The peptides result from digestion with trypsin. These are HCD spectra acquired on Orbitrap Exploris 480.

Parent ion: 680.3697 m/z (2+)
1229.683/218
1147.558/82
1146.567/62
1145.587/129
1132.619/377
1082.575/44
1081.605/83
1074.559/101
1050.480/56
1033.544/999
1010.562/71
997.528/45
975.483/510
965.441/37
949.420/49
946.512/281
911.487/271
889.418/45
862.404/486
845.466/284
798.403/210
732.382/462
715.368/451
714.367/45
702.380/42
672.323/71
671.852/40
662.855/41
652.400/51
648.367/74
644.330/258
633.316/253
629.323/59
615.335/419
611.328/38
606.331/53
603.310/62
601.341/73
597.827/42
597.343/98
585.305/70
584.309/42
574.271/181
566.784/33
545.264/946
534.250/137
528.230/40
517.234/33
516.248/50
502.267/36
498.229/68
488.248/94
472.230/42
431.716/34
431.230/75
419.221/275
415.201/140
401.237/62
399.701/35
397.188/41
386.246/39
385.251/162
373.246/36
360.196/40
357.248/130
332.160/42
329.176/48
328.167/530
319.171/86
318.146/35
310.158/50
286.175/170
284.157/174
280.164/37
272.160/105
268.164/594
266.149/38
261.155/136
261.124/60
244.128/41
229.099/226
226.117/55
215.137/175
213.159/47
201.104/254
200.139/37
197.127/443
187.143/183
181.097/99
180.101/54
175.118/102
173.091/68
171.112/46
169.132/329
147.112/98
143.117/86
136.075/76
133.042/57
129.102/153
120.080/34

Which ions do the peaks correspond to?
175.118: y1
187.143: a2
197.127: b2-H2O
215.137: b2
268.164: b3-H2O
272.160: int TAV
286.175: b3
318.146: int M(+15.99)AV
319.171: y3
332.160: int LM(+15.99)A
360.196: int VLM(+15.99)
415.201: int M(+15.99)AVP
431.230: int AVLM(+15.99)
488.248: y9++
528.230: y5-NH3
545.264: y5
644.330: y6
648.367: p-CH4SO++
652.400: b7-CH4SO
671.852: p-NH3++
715.368: y7
798.403: y8-CH4SO
862.404: y8
911.487: y9-CH4SO
975.483: y9
1010.562: y10-CH4SO
1074.559: y10
1145.587: y11

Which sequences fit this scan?
ITAVLM(+15.99)AVPEGSR, almost certain, 99%

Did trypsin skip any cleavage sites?
No missed sites.